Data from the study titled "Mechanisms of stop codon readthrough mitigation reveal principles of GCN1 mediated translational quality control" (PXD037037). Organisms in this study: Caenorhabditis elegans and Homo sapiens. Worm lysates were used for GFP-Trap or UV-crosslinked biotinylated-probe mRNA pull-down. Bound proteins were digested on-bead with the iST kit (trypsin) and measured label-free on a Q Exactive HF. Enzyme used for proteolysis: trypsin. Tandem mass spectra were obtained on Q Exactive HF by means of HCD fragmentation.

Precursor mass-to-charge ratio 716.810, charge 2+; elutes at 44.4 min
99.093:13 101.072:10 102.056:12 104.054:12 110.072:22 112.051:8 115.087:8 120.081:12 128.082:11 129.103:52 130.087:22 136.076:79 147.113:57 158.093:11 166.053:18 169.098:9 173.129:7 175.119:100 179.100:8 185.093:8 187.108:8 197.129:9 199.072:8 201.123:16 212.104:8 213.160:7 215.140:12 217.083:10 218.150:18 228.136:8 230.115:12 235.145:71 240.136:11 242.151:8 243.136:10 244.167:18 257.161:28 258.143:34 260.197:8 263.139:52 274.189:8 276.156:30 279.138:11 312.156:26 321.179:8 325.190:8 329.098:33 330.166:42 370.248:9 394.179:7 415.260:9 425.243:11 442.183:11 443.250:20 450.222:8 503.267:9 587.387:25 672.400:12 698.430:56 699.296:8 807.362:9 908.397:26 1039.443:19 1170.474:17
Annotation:
- imm E, 102.056
- imm M, 104.054
- y1-18, 129.103
- y1-17, 130.087
- imm Y, 136.076
- y1, 147.113
- a2, 235.145
- b2, 263.139
- y3, 321.179
- b3, 394.179
- y4, 450.222
- y7, 807.362
- y8, 908.397
- y9, 1039.443
- y10, 1170.474
Candidate: VYMMTNNEESSK - firm, 99%
Chemical formula: C58H93N15O23S2
Calculated monoisotopic mass: 1431.6010 Da
Intensity explained: 36%
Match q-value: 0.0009
Protein match: Mitochondrial import receptor subunit tomm-70 (tomm-70, Q02335)
Neutral mass: 1431.605 Da